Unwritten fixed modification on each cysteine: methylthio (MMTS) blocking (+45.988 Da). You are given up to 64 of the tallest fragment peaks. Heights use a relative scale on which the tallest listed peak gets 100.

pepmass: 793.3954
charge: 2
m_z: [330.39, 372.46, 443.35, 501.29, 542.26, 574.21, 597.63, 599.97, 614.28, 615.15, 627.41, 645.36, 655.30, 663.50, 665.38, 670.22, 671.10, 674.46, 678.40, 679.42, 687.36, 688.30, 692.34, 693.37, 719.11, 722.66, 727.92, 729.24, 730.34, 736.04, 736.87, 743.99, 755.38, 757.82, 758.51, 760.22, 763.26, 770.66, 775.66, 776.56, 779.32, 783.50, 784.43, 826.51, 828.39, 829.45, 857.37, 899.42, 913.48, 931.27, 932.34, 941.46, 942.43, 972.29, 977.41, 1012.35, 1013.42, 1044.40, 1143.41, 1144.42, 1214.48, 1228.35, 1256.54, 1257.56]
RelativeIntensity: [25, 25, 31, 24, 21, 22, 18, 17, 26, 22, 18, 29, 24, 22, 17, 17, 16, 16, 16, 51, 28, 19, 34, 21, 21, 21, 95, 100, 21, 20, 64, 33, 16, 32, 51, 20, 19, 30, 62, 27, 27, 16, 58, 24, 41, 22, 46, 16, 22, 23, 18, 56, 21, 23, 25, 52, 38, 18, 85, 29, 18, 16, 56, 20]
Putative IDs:
  ITDLIVNFQAFCR | high
Elemental formula: C71H112N18O19S2
Backbone bonds with an ion: 6 of 12
Protein: Myosin heavy chain, non-muscle (BEMITA_LOCUS4363, A0A9P0CAJ2)
Taxon: Bemisia tabaci
Precursor neutral mass: 1584.776 Da
Matched peaks: 542.26 = y4 | 670.22 = y5 | 931.27 = y7 | 1143.41 = y9 | 1256.54 = y10 | 736.87 = y12^2 | 443.35 = b4 | 655.30 = b6 | 1044.40 = b9 | 899.42 = b8-NH3 | 784.43 = precursor-H2O^2 | 1144.42 = y9 13C | 1257.56 = y10 13C

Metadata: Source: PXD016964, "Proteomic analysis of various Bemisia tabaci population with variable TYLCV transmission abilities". The origin of the sample is Bemisia tabaci. The sample: material: whole adult insects; medium: cotton seedlings. The proteins were cleaved with trypsin. The data come from LTQ Orbitrap Velos. The fragment scans are low resolution (about ±0.5 m/z).